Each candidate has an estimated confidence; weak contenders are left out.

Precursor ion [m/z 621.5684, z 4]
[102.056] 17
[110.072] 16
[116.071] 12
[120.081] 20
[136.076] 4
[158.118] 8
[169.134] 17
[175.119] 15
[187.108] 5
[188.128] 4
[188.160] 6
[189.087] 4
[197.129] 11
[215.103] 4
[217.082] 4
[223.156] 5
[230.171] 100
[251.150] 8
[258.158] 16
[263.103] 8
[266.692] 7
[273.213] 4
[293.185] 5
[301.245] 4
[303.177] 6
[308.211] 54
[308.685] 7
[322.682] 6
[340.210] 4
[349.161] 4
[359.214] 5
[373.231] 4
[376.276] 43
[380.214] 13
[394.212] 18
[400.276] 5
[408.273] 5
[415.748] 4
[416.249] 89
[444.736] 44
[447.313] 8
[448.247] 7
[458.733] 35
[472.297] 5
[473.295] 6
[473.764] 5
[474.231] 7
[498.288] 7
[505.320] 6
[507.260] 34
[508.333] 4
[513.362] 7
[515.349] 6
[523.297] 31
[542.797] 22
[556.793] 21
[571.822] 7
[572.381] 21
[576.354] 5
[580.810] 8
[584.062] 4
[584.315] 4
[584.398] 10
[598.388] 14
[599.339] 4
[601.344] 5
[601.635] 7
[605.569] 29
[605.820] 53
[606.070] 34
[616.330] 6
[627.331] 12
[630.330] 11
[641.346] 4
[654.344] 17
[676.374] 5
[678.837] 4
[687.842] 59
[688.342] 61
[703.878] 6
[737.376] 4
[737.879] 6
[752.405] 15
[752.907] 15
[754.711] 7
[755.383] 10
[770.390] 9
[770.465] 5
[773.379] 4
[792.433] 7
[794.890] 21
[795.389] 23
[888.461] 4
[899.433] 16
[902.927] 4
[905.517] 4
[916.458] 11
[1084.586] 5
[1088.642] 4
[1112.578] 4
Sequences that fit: {"(+229.16)-EREE(+14.02)EPVFDVDSEM(+15.99)RK(+229.16)": "75%", "(+229.16)-ERE(+14.02)EEPVFDVDSEM(+15.99)RK(+229.16)": "10%"}
Too few site-determining ions to place the modification firmly.
Protein match: Titin (Ttn, A2ASS6)
Protein's organism: Mus musculus
Neutral mass: 2482.244 Da
Ions assigned for the leading candidate: [(376.276, "y1 +K(+229.16)"), (266.692, "y2++ +R"), (340.210, "y3++ +M(+15.99)"), (448.247, "y5++ +SE"), (359.214, "b1 +(+229.16)-E"), (258.158, "b2++ +R"), (322.682, "b3++ +E"), (394.212, "b4++ +E(+14.02)"), (916.458, "b5 +E"), (458.733, "b5++"), (507.260, "b6++ +P"), (1112.578, "b7 +V"), (556.793, "b7++"), (630.330, "b8++ +F"), (687.842, "b9++ +D"), (737.376, "b10++ +V"), (794.890, "b11++ +D"), (902.927, "b13++ +SE"), (515.349, "y2-NH3"), (308.211, "y3-CH4SO++"), (416.249, "y5-CH4SO++"), (498.288, "b2-NH3"), (627.331, "b3-NH3"), (770.390, "b4-NH3"), (899.433, "b5-NH3"), (678.837, "b9-H2O++"), (888.461, "a5"), (1084.586, "a7"), (605.569, "p-CH4SO++++"), (102.056, "imm E"), (120.081, "imm F"), (230.171, "cleaved tag"), (605.820, "p-CH4SO++++ 13C"), (606.070, "p-CH4SO++++ 13C2"), (688.342, "b9++ 13C"), (737.879, "b10++ 13C"), (795.389, "b11++ 13C")]

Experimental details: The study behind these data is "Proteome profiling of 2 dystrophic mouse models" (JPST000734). Organism(s): Mus musculus. Sample conditions: strain: C57BL/6 background; material: tibialis anterior muscle; health: mixed: healthy and Duchenne muscular dystrophy models; time: 16 weeks of age; multiplexed genotypes: wild type, mdx, mdx52 (3 mice each); fraction: IEF fraction 40. Cleaved with trypsin. Mass spectrometer Q Exactive, fragmentation HCD.